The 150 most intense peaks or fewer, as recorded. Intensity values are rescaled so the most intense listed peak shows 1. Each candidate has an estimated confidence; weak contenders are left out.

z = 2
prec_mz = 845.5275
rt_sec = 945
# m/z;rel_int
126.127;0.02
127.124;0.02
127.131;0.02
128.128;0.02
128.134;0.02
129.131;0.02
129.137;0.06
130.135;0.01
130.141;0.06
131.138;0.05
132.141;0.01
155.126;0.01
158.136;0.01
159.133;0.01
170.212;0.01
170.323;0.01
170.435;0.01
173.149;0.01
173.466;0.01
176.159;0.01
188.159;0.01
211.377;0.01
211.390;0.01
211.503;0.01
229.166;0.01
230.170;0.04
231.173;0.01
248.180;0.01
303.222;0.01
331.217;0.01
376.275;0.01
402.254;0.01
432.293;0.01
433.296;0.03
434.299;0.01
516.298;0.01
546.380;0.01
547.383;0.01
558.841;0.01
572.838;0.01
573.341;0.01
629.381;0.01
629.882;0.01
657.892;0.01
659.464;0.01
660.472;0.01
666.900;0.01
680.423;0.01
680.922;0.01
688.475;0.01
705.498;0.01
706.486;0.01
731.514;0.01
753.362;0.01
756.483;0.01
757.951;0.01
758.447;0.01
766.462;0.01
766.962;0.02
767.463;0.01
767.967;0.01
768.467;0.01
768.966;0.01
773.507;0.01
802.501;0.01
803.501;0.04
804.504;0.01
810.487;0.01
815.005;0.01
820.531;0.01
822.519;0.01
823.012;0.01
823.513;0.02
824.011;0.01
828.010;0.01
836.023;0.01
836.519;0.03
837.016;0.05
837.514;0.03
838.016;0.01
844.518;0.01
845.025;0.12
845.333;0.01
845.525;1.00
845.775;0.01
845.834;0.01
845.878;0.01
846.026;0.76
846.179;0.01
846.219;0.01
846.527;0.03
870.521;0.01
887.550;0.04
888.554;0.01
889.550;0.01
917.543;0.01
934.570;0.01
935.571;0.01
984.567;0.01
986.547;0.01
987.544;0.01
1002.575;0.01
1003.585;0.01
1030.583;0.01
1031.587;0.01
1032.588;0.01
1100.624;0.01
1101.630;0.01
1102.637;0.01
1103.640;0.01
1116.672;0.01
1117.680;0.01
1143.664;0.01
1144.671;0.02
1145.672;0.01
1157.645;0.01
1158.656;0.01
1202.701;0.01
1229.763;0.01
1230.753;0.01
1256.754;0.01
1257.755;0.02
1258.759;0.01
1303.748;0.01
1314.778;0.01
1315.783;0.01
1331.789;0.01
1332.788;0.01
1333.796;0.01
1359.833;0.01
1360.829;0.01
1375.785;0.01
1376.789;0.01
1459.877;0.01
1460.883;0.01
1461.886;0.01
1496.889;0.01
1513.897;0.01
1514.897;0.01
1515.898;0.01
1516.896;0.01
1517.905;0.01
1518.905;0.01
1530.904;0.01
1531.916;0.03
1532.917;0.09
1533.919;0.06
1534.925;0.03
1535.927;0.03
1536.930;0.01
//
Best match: (+229.16)-TK(+229.16)DNNLLGK(+229.16)
Assignment confidence: very high
Alternatives: -
Mods: a TMT 6/10/11-plex tag on the N-terminus, a TMT 6/10/11-plex tag on K2 and a TMT 6/10/11-plex tag on K9 | Calculated monoisotopic mass: 1689.0394 Da | Error: +0.6 ppm | Intensity explained: 55% | Bond coverage: 8 of 8 | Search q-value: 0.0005 | Observed mass: 1689.040 Da | Order not fixed by the main ion series: none
Ions assigned: 126.127 reporter | 127.124 reporter | 127.131 reporter | 128.128 reporter | 128.134 reporter | 129.131 reporter | 129.137 reporter | 130.135 reporter | 130.141 reporter | 131.138 reporter | 132.141 reporter isotope | 230.170 cleaved tag | 231.173 cleaved tag isotope | 303.222 a1 | 331.217 b1 | 376.275 y1 | 433.296 y2 | 434.299 y2 isotope | 516.298 b5 2+ | 546.380 y3 | 547.383 y3 isotope | 572.838 b6 2+ | 573.341 b6 2+ isotope | 629.381 b7 2+ | 629.882 b7 2+ isotope | 657.892 b8 2+ | 659.464 y4 | 660.472 y4 isotope | 680.423 y8 2+ | 680.922 y8 2+ isotope | 688.475 b2 | 756.483 y5-NH3 | 773.507 y5 | 803.501 b3 | 804.504 b3 isotope | 836.519 precursor-H2O 2+ | 837.016 precursor-NH3 2+ | 837.514 precursor-NH3 2+ isotope | 838.016 precursor-NH3 2+ 2nd isotope | 845.525 precursor 2+ | 870.521 y6-NH3 | 887.550 y6 | 888.554 y6 isotope | 889.550 a4 | 917.543 b4 | 984.567 y7-H2O | 1002.575 y7 | 1003.585 a5 | 1031.587 b5 | 1032.588 b5 isotope | 1116.672 a6 | 1117.680 a6 isotope | 1144.671 b6 | 1145.672 b6 isotope | 1229.763 a7 | 1257.755 b7 | 1258.759 b7 isotope | 1314.778 b8 | 1315.783 b8 isotope | 1359.833 y8 | 1360.829 y8 isotope

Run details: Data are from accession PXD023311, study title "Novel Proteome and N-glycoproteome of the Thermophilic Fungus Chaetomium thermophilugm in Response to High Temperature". The sample material stems from Thermochaetoides thermophila. Proteins were digested with trypsin. For these measurements the instrument was Q Exactive Plus and fragmentation was done by HCD.